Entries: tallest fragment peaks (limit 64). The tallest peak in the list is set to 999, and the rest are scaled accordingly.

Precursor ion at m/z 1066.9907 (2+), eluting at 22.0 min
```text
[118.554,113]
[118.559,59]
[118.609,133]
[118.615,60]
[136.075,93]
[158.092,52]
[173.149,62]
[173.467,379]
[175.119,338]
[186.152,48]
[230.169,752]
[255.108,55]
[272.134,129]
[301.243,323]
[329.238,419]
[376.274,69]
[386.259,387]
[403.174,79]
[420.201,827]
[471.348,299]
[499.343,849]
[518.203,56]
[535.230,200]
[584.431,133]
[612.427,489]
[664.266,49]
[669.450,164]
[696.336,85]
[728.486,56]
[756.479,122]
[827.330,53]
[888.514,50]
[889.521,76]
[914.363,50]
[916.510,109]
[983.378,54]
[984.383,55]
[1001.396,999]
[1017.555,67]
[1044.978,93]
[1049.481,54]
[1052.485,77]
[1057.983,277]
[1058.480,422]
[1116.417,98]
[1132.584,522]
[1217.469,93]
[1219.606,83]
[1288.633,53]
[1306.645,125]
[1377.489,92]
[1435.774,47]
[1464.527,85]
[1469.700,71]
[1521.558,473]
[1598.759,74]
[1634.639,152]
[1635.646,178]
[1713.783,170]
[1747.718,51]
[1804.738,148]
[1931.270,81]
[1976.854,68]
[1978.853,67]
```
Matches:
  (+229.16)-VGLIGSC(+57.02)TN(+0.98)SSYEDMNR [very strong]
Modifications: a TMT 6/10/11-plex tag on the N-terminus, carbamidomethylation on C7 and deamidation on N9; Elemental formula: C84[13C]4H142N23[15N]O33S2; Calculated mass: 2131.9717 Da; Error: -2.3 ppm; Explained intensity: 87%; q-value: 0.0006; Source protein: Aconitate hydratase, mitochondrial (CTHT_0048840, G0SB45); Observed mass: 2131.967 Da; Order not fixed by the main ion series: M15-N16
Matched peaks: 136.075 [immonium Y]; 158.092 [y1-NH3]; 175.119 [y1]; 230.169 [tag ion]; 272.134 [y2-NH3]; 301.243 [a1]; 329.238 [b1]; 386.259 [b2]; 403.174 [y3-NH3]; 420.201 [y3]; 471.348 [a3]; 499.343 [b3]; 518.203 [y4-NH3]; 535.230 [y4]; 584.431 [a4]; 612.427 [b4]; 664.266 [y5]; 669.450 [b5]; 728.486 [a6]; 756.479 [b6]; 827.330 [y6]; 888.514 [a7]; 914.363 [y7]; 916.510 [b7]; 983.378 [y8-H2O]; 984.383 [y8-H2O M+1]; 1001.396 [y8]; 1017.555 [b8]; 1057.983 [p-H2O++]; 1058.480 [p-NH3++]; 1116.417 [y9]; 1132.584 [b9]; 1217.469 [y10]; 1219.606 [b10]; 1288.633 [b11-H2O]; 1306.645 [b11]; 1377.489 [y11]; 1464.527 [y12]; 1469.700 [b12]; 1521.558 [y13]; 1598.759 [b13]; 1634.639 [y14]; 1635.646 [y14 M+1]; 1713.783 [b14]; 1747.718 [y15]; 1804.738 [y16]

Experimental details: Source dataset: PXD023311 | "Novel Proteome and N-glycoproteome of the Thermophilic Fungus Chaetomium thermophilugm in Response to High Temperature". The biological source of the sample is Thermochaetoides thermophila. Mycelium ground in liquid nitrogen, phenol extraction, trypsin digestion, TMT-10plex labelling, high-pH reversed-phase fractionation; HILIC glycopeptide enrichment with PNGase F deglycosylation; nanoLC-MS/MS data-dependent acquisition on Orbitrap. Proteolytic enzyme: trypsin. Run on Q Exactive Plus, fragmented with HCD.